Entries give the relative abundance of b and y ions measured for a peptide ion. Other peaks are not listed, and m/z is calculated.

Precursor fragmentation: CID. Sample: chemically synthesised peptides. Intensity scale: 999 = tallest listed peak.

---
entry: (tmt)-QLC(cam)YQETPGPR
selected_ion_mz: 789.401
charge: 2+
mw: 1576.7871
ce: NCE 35
msms:
  272.1717: 23  # y2
  329.1932: 34  # y3
  358.2288: 488  # b1
  392.7010: 23  # y7++
  426.2459: 307  # y4
  471.3128: 238  # b2
  474.2327: 23  # y8++
  527.2936: 908  # y5
  631.3435: 227  # b3
  656.3362: 114  # y6
  794.4068: 91  # b4
  922.4654: 261  # b5
  947.4581: 227  # y8
  1051.5081: 999  # b6
  1107.4888: 431  # y9
  1152.5557: 647  # b7
  1220.5729: 477  # y10
  1306.6299: 57  # b9
  1403.6826: 45  # b10

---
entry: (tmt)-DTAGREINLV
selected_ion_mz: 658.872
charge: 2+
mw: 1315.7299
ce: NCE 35
msms:
  231.1703: 20  # y2
  345.1971: 539  # b1
  365.7059: 80  # b5++
  400.7349: 20  # y7++
  430.2272: 150  # b6++
  446.2448: 70  # b2
  486.7773: 60  # y9++
  517.2819: 80  # b3
  543.7907: 659  # b8++
  574.3034: 80  # b4
  600.3327: 999  # b9++
  730.4045: 40  # b5
  743.4410: 20  # y6
  800.4625: 70  # y7
  859.4471: 20  # b6
  871.4996: 120  # y8
  972.5312: 609  # b7
  1086.5741: 50  # b8

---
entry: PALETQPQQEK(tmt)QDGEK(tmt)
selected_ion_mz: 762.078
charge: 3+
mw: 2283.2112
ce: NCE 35
msms:
  282.1812: 20  # b3
  376.2757: 20  # y1
  411.2238: 40  # b4
  512.2715: 20  # b5
  562.3398: 90  # y3
  581.8452: 50  # y6++
  640.3301: 90  # b6
  646.3665: 30  # y7++
  677.3668: 30  # y4
  710.3958: 40  # y8++
  740.4039: 40  # b11++
  774.4251: 20  # y9++
  804.4332: 10  # b12++
  805.4253: 30  # y5
  822.9515: 999  # y10++
  861.9467: 50  # b13++
  886.9808: 90  # y11++
  937.5046: 250  # y12++
  993.5000: 40  # b9
  1002.0259: 110  # y13++
  1058.5680: 70  # y14++
  1094.0865: 20  # y15++

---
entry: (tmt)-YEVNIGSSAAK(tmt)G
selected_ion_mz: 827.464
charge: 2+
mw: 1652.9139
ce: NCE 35
msms:
  393.2336: 210  # b1
  433.2972: 160  # y2
  504.3343: 180  # y3
  517.2956: 20  # y9++
  522.2761: 719  # b2
  575.3714: 140  # y4
  621.3445: 390  # b3
  631.3511: 10  # y11++
  662.4034: 170  # y5
  735.3875: 909  # b4
  749.4355: 280  # y6
  789.9482: 799  # b11++
  806.4570: 999  # y7
  848.4716: 450  # b5
  905.4930: 160  # b6
  919.5410: 340  # y8
  992.5250: 120  # b7
  1033.5840: 609  # y9
  1079.5570: 90  # b8
  1132.6523: 460  # y10
  1150.5941: 120  # b9
  1221.6312: 160  # b10
  1261.6949: 240  # y11

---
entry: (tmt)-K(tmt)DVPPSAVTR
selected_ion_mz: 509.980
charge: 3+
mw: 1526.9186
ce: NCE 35
msms:
  175.1190: 40  # y1
  294.2177: 30  # b1++
  315.6821: 110  # y6++
  351.7312: 999  # b2++
  364.2085: 90  # y7++
  375.2350: 20  # y3
  401.2654: 220  # b3++
  413.7427: 20  # y8++
  446.2722: 50  # y4
  449.7917: 60  # b4++
  471.2562: 60  # y9++
  498.3181: 70  # b5++
  533.3042: 40  # y5
  541.8342: 40  # b6++
  577.3527: 130  # b7++
  587.4281: 30  # b1
  626.8869: 140  # b8++
  630.3569: 90  # y6
  677.4108: 80  # b9++
  702.4550: 40  # b2
  727.4097: 260  # y7
  801.5234: 50  # b3
  826.4781: 150  # y8
  941.5051: 10  # y9

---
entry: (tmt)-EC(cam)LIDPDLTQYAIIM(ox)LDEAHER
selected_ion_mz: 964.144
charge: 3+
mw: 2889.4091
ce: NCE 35
msms:
  359.2128: 34  # b1
  441.2205: 103  # y3
  508.7269: 34  # y8++
  512.2576: 172  # y4
  565.2690: 69  # y9++
  621.8110: 138  # y10++
  632.3275: 34  # b3
  641.3002: 241  # y5
  657.3295: 69  # y11++
  738.8612: 138  # y12++
  745.4116: 379  # b4
  756.3271: 379  # y6
  802.8905: 138  # y13++
  853.4143: 138  # y14++
  860.4385: 861  # b5
  869.4112: 413  # y7
  909.9564: 241  # y15++
  1016.4466: 999  # y8
  1072.5182: 241  # b7
  1073.5096: 207  # y18++
  1129.5306: 586  # y9
  1130.0518: 344  # y19++
  1185.6023: 276  # b8
  1186.5938: 172  # y20++
  1242.6147: 344  # y10
  1266.6091: 138  # y21++
  1286.6500: 241  # b9
  1294.1348: 276  # b20++
  1313.6519: 310  # y11
  1358.6560: 379  # b21++
  1414.7085: 103  # b10
  1476.7151: 34  # y12
  1577.7719: 103  # b11
  1648.8090: 103  # b12
  1705.8214: 34  # y14
  1761.8931: 69  # b13
  1874.9772: 34  # b14

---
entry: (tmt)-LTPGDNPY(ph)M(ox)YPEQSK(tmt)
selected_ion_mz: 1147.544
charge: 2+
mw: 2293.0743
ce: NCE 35
msms:
  343.2543: 60  # b1
  376.2757: 30  # y1
  444.3019: 270  # b2
  463.3078: 40  # y2
  541.3547: 20  # b3
  591.3663: 90  # y3
  598.3762: 20  # b4
  713.4031: 999  # b5
  720.4089: 10  # y4
  734.3251: 10  # y9++
  817.4617: 330  # y5
  827.4460: 529  # b6
  877.3707: 10  # y12++
  925.8971: 110  # y13++
  976.4210: 90  # y14++
  980.5250: 110  # y6
  1127.5604: 40  # y7
  1167.5284: 30  # b8
  1314.5638: 40  # b9
  1370.5901: 40  # y8
  1467.6428: 370  # y9
  1477.6272: 90  # b10
  1581.6858: 569  # y10
  1696.7128: 20  # y11
  1703.7225: 50  # b12
  1753.7341: 80  # y12
  1831.7811: 30  # b13
  1850.7870: 220  # y13
  1951.8346: 30  # y14

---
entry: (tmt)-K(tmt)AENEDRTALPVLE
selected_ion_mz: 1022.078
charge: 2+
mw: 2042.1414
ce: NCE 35
msms:
  457.2657: 90  # y4
  587.4281: 190  # b1
  628.8277: 20  # y11++
  651.3643: 60  # b7++
  658.4652: 70  # b2
  693.3490: 110  # y12++
  701.8882: 100  # b8++
  728.8676: 150  # y13++
  737.4067: 180  # b9++
  742.4345: 10  # y7
  787.5078: 180  # b3
  793.9487: 819  # b10++
  842.4752: 270  # b11++
  892.0093: 480  # b12++
  898.5356: 849  # y8
  901.5507: 130  # b4
  948.5514: 999  # b13++
  1013.5626: 180  # y9
  1030.5934: 150  # b5
  1142.6052: 40  # y10
  1145.6202: 829  # b6
  1256.6481: 180  # y11
  1301.7214: 20  # b7
  1385.6907: 40  # y12
  1402.7690: 20  # b8
  1456.7278: 200  # y13
  1473.8062: 40  # b9
  1586.8903: 220  # b10

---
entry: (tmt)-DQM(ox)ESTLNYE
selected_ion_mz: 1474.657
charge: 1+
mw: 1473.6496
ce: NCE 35
msms:
  473.2557: 161  # b2
  620.2911: 80  # b3
  639.2985: 11  # y5
  749.3337: 241  # b4
  836.3657: 195  # b5
  855.3730: 276  # y7
  937.4135: 356  # b6
  1002.4084: 11  # y8
  1050.4974: 586  # b7
  1130.4670: 57  # y9
  1164.5404: 850  # b8
  1327.6038: 999  # b9